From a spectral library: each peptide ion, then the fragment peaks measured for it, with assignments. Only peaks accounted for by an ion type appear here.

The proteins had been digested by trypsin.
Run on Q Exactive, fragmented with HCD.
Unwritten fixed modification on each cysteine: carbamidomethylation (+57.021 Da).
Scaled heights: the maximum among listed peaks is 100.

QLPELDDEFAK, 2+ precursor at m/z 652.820
101.071 | 11 "a1"; 102.055 | 5 "imm(E)";
120.080 | 30 "imm(F)"; 129.102 | 22 "y1-18";
130.086 | 12 "y1-17"; 147.112 | 23 "y1";
199.107 | 32 "PE-28 internal"; 200.138 | 5 "y2-18";
201.123 | 6 "y2-17"; 214.154 | 100 "a2";
215.138 | 9 "EL-28 internal"; 218.149 | 13 "y2";
224.138 | 23 "b2-18"; 225.122 | 9 "b2-17";
227.102 | 46 "PE internal"; 242.148 | 21 "b2";
243.133 | 7 "EL internal"; 245.075 | 4 "DE internal";
322.174 | 4 "b3-17"; 340.186 | 10 "LPE internal";
360.100 | 4 "DDE internal"; 365.218 | 11 "y3";
455.214 | 12 "PELD internal"; 494.258 | 11 "y4";
523.241 | 5 "y9-18^2+"; 532.248 | 33 "y9^2+";
570.241 | 8 "PELDD internal"; 609.286 | 10 "y5";
643.808 | 4 "p-18^2+"; 699.279 | 7 "PELDDE internal";
724.314 | 13 "y6"; 837.394 | 30 "y7";
948.417 | 4 "y8-18"; 966.437 | 14 "y8";
1063.489 | 46 "y9"
Certainty: 0.99

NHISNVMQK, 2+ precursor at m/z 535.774
101.071 | 13 "imm(Q)"; 104.053 | 22 "imm(M)";
110.071 | 33 "imm(H)"; 129.102 | 31 "y1-18";
130.086 | 18 "y1-17"; 147.112 | 21 "y1";
202.082 | 7 "SN internal"; 223.154 | 5 "HI-28 internal";
224.114 | 12 "a2"; 235.082 | 82 "b2-17";
251.149 | 7 "HI internal"; 252.108 | 100 "b2";
257.160 | 20 "y2-18"; 258.143 | 24 "y2-17";
260.105 | 8 "MQ internal"; 275.171 | 9 "y2";
301.150 | 14 "SNV internal"; 347.182 | 4 "b3-18";
348.164 | 5 "b3-17"; 365.192 | 23 "b3";
406.210 | 15 "y3"; 414.234 | 6 "ISNV internal";
452.222 | 5 "b4"; 478.749 | 6 "y8^2+";
527.258 | 7 "p-17^2+"; 548.262 | 3 "b5-18";
549.242 | 5 "b5-17"; 566.267 | 7 "b5";
648.302 | 11 "b6-17"; 665.332 | 22 "b6";
689.319 | 4 "y6-17"; 706.351 | 28 "y6";
796.371 | 5 "b7"; 819.437 | 23 "y7"
Certainty: 0.99

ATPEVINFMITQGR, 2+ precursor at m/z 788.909
102.055 | 18 "imm(E)"; 120.081 | 100 "imm(F)";
173.092 | 19 "b2"; 175.119 | 30 "y1";
360.196 | 24 "y3"; 461.248 | 22 "y4";
574.330 | 29 "y5"; 702.865 | 16 "y12^2+";
705.373 | 55 "y6"; 852.430 | 34 "y7";
966.482 | 70 "y8"; 1079.559 | 34 "y9"
Certainty: 0.99